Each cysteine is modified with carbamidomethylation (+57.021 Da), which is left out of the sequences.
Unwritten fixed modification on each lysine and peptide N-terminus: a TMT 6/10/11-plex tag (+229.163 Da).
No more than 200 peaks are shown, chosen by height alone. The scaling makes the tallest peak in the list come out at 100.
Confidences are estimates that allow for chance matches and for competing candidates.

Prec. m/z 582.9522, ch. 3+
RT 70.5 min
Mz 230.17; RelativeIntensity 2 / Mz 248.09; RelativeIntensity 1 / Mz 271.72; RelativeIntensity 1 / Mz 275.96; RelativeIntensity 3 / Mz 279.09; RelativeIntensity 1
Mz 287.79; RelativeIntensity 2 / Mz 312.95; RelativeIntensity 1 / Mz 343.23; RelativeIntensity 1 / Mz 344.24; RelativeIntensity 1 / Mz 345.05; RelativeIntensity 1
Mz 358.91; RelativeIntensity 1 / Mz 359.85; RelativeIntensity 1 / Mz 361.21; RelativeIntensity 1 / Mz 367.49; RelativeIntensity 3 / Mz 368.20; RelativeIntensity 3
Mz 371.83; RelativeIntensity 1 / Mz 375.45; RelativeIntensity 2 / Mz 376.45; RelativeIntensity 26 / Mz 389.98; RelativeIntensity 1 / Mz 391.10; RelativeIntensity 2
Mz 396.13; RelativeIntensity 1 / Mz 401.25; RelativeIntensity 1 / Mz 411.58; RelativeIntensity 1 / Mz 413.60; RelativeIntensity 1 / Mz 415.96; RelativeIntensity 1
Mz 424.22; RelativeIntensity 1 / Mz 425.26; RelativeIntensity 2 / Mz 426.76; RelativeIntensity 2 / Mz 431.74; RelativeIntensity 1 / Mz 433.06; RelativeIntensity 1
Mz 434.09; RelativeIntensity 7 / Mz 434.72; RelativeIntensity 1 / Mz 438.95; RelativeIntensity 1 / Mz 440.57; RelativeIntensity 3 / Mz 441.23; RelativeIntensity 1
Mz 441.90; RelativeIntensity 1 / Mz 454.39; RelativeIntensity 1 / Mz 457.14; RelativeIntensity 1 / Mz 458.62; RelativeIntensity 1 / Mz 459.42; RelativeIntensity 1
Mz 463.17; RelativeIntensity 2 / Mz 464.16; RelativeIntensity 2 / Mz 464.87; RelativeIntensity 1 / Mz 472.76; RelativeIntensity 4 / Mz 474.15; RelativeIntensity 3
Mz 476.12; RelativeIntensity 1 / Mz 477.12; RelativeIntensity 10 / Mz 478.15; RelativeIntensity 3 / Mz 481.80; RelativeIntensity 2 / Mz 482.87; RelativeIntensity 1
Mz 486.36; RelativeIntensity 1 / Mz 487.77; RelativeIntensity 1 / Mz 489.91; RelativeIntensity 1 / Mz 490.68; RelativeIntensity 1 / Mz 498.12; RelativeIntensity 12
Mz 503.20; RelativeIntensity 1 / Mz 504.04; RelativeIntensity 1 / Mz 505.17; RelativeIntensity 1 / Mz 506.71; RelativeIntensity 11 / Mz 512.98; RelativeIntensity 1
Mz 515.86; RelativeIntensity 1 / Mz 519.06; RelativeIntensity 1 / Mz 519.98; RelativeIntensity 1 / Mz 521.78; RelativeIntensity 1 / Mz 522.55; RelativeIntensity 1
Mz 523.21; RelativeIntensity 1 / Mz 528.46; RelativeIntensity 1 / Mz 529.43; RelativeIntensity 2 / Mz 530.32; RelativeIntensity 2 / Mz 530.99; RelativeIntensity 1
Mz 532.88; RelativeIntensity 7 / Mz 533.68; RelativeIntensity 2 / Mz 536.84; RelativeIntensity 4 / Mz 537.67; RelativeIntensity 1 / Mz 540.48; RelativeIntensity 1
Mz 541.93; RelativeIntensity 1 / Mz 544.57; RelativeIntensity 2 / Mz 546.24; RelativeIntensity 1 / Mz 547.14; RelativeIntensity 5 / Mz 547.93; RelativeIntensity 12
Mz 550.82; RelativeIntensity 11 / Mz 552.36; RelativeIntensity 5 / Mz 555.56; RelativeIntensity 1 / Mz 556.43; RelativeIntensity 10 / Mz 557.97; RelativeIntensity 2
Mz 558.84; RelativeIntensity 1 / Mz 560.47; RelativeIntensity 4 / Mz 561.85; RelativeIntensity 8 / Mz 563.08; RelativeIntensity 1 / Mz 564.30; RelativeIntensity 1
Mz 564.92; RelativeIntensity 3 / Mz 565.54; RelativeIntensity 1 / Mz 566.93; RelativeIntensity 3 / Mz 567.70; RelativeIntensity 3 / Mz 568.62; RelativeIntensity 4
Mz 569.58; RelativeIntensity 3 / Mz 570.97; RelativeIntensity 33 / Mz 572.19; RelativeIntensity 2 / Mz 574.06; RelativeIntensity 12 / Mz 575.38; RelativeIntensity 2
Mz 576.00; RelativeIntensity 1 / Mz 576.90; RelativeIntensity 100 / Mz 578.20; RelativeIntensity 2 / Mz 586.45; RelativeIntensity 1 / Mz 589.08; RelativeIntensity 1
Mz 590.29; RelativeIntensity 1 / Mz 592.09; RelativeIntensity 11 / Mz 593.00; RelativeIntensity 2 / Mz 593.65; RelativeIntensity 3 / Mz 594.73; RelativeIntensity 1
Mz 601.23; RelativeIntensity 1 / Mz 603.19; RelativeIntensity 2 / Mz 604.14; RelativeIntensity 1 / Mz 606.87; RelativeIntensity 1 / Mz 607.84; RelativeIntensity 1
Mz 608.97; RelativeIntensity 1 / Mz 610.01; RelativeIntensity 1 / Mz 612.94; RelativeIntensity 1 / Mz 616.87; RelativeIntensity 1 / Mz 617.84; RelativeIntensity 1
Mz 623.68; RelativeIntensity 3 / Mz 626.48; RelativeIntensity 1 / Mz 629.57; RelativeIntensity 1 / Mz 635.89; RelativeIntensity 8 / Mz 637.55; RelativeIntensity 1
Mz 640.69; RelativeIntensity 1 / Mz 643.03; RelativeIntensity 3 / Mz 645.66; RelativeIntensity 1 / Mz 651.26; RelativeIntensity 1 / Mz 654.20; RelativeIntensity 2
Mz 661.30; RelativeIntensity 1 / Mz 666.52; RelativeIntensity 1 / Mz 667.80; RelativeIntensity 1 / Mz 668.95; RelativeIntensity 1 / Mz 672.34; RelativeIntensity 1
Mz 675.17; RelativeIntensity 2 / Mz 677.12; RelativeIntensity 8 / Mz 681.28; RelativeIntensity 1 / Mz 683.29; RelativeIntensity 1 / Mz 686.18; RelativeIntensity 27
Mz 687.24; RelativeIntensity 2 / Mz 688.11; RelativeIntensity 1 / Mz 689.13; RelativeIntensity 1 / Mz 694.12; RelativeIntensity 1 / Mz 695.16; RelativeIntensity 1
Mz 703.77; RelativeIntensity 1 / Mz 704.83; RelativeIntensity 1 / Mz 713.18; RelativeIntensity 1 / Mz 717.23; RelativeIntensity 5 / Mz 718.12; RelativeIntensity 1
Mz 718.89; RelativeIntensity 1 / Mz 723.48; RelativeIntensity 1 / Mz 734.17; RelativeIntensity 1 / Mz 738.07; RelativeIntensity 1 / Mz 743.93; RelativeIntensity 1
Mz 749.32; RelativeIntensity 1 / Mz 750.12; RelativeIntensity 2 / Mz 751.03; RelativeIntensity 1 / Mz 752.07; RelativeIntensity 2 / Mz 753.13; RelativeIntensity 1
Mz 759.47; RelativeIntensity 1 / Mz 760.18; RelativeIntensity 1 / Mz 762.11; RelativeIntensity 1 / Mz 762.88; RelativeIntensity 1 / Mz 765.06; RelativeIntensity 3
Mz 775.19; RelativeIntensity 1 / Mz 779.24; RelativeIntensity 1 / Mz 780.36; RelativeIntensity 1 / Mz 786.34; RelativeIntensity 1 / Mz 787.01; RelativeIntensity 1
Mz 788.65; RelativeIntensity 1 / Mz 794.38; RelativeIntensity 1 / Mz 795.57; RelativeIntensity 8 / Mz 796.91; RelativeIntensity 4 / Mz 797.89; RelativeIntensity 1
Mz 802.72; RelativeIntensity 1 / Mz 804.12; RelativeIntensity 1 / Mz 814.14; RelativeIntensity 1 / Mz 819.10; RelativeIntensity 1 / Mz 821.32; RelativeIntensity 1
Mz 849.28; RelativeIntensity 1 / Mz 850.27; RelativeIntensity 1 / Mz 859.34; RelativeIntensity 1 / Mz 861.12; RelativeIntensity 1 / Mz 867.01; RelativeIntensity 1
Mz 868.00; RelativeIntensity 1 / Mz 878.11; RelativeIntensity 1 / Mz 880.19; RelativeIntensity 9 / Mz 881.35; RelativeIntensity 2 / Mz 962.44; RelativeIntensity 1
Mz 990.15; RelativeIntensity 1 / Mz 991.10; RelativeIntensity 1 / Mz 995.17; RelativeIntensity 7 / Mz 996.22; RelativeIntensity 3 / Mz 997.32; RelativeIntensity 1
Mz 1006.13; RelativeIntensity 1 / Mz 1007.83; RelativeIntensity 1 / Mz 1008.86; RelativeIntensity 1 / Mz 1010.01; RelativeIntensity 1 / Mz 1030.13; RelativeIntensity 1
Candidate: IMENYDCDTK 99%
Modifications: only the fixed ones
Chemical formula: C68[13C]8H121N15[15N]2O25S2
Calculated monoisotopic mass: 1745.8370 Da
Mass error: -1.3 ppm
Bonds covered: 8 of 9
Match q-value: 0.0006
Organism: Mus musculus
Residues the ladder does not order: I1-M2
Peak identities:
- precursor-18^3, 576.90
- b9^2, 686.18
- y3-18, 574.06
- b6^2, 498.12
- y3, 592.09
- y6-18^2, 506.71
- y2, 477.12
- b5, 880.19
- b8^2, 635.89
- b6, 995.17
- y5^2, 434.09
- b4, 717.23
- y2 13C, 478.15
- b2, 474.15
- b5^2, 440.57
- b6 13C, 996.22
- y4, 752.07
- b7^2, 578.20
- b3, 603.19
- y3 13C, 593.00
- b5 13C, 881.35
- y4 13C, 753.13
- b4 13C, 718.12

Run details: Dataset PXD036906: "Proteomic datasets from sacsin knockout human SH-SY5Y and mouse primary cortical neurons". Sample source (organism): Mus musculus. Enzyme: trypsin. Peptides were fragmented with CID. Fragment m/z values are accurate only to about 0.5.